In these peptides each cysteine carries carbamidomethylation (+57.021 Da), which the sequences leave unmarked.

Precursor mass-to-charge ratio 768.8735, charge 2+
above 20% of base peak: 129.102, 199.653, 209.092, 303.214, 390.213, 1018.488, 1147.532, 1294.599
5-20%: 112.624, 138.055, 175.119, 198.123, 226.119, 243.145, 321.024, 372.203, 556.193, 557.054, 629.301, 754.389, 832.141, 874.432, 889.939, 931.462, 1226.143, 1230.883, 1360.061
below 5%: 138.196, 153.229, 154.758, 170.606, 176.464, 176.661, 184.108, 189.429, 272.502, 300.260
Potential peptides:
1. NKFESGEVNNDKR (99%)
Modifications: none | Calculated mass: 1535.7328 Da | Mass error: -0.3 ppm | Intensity explained: 62% | Bond coverage: 7 of 12 | Taxon: Schistosoma mansoni | Residues the ladder does not order: N1-K2, E7-D11
Peak assignments:
175.119 y1
226.119 b2-NH3
243.145 b2
303.214 y2
372.203 b3-H2O
390.213 b3
629.301 y5-NH3
874.432 y7
931.462 y8
1018.488 y9
1147.532 y10
1294.599 y11

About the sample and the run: Biological source: Schistosoma mansoni. Recorded for this sample: material: esophageal fragment; time: adult, 45 days after mouse infection. Proteins were subjected to digestion with trypsin.